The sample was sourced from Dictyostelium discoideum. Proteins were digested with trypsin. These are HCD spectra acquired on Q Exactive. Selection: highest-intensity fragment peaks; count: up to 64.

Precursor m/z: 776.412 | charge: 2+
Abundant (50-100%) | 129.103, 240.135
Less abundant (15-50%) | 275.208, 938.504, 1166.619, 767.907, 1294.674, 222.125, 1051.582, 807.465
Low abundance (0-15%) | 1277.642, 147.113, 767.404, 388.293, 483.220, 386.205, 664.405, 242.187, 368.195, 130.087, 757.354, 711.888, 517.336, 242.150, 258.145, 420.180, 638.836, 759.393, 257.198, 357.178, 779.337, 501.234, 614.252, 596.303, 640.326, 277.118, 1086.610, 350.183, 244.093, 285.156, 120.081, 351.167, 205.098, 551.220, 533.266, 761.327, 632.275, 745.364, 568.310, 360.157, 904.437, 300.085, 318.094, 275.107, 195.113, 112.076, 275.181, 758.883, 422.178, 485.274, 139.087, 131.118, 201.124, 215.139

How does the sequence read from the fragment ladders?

Given a precursor m/z of 776.412 and a charge of 2+, the neutral mass equals 1550.809 Da.

y series, read from the C-terminus, starting from water plus a proton (19.018):
y1 147.113: +128.095 = K
y2 275.208: +128.095 = K
y3 388.293: +113.085 = L/I
y4 517.336: +129.043 = E
y5 664.405: +147.069 = F
y6 807.465: +143.060 = E(+14.02)
y7 938.504: +131.039 = M
y8 1051.582: +113.078 = L/I
y9 1166.619: +115.037 = D
y10 1294.674: +128.055 = Q
From the end of the y ladder to the whole peptide (MH+): 257.14 = maybe E + K, or R + T; order not shown

b ladder, read from the N-terminal end, beginning with a proton (1.007):
b2 258.145: +257.138 = maybe E + K, or R + T; order not shown
b3 386.205: +128.060 = Q
b4 501.234: +115.029 = D
b6 745.364: +244.130 = maybe F + P, or L/I + M; order not shown

That gives [gap 257.138]QDLME(+14.02)FELKK; these steps do not settle the rest. I and L are not distinguished.

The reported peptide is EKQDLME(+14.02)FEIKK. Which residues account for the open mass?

257.138: EK, 257.138 by calculation
Its calculated mass is 1550.801 Da, and the precursor gives 1550.809.

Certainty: 90%
Fragment ions: 120.081 (imm F); 129.103 (y(1)-H2O); 130.087 (y(1)-NH3); 147.113 (y(1)); 240.135 (b(2)-H2O); 242.187 (IK internal); 244.093 (QD internal); 257.198 (y(2)-H2O); 258.145 (b(2)); 275.107 (ME(+14.02) internal); 275.208 (y(2)); 277.118 (FE internal); 357.178 (QDL internal); 360.157 (DLM internal); 368.195 (b(3)-H2O); 386.205 (b(3)); 388.293 (y(3)); 420.180 (E(+14.02)FE internal); 422.178 (ME(+14.02)F internal); 483.220 (b(4)-H2O); 485.274 (KQDL internal); 501.234 (b(4)); 517.336 (y(4)); 551.220 (ME(+14.02)FE internal); 596.303 (b(5)-H2O); 638.836 (y(10)-H2O++); 664.405 (y(5)); 711.888 (y(11)++); 745.364 (b(6)); 767.404 (p-H2O++); 767.907 (p-H2O++ isotope); 807.465 (y(6)); 938.504 (y(7)); 1051.582 (y(8)); 1166.619 (y(9)); 1277.642 (y(10)-NH3); 1294.674 (y(10))